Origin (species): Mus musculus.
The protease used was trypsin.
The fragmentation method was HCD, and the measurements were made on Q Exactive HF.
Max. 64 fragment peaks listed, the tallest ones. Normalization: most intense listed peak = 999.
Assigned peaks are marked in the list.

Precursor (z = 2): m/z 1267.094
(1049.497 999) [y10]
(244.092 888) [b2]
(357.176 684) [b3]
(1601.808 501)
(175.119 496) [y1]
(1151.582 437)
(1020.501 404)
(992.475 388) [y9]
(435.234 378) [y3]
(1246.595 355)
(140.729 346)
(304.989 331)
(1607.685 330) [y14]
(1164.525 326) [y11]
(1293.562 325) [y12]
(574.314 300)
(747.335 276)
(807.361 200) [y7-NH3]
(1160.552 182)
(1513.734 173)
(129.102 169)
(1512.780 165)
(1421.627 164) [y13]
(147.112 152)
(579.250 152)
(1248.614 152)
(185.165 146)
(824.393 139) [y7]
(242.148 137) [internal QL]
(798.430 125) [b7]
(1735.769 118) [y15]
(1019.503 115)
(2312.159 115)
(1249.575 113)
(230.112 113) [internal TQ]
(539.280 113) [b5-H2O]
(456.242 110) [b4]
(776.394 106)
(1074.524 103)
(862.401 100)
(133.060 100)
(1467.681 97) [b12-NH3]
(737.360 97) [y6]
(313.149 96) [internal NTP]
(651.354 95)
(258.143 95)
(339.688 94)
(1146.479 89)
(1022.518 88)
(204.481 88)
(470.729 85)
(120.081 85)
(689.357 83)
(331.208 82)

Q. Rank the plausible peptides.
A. DQLVTQLQWQEN[Deamidated]GPASSNTPYR
Estimated probability: 99%

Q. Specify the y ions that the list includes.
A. y1, y3, y6, y7, y9, y10, y11, y12, y13, y14 and y15.